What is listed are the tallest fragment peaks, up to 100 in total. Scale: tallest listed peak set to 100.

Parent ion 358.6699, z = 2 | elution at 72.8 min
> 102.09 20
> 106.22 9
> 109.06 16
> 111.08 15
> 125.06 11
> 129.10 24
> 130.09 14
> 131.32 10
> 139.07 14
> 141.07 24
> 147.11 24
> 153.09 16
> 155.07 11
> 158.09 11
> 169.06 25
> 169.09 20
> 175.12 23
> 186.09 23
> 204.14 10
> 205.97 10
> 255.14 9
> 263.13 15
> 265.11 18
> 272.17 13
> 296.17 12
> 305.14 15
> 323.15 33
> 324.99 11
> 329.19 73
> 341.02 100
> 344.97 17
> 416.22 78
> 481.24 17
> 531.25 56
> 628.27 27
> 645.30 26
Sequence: ANDSGPR
Est. probability: 0.99
PTMs: none; Precursor mass error: +0.5 ppm; Explained intensity: 47%; Specificity: one end was not made by the enzyme; Residues the ladder does not order: none
Assignments: a2 (158.09); b2-NH3 (169.06); y1 (175.12); b2 (186.09); y2-NH3 (255.14); y2 (272.17); y6++ (323.15); y3 (329.19); y4 (416.22); y5 (531.25); y6-NH3 (628.27); y6 (645.30)

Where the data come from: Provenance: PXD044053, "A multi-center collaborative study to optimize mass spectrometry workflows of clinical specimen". Sample: Homo sapiens. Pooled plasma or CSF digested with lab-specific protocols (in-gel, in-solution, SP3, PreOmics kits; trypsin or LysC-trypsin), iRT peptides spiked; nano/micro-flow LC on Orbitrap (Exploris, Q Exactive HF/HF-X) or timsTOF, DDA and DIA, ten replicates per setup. Digestion of the proteins employed trypsin. The fragmentation method was HCD.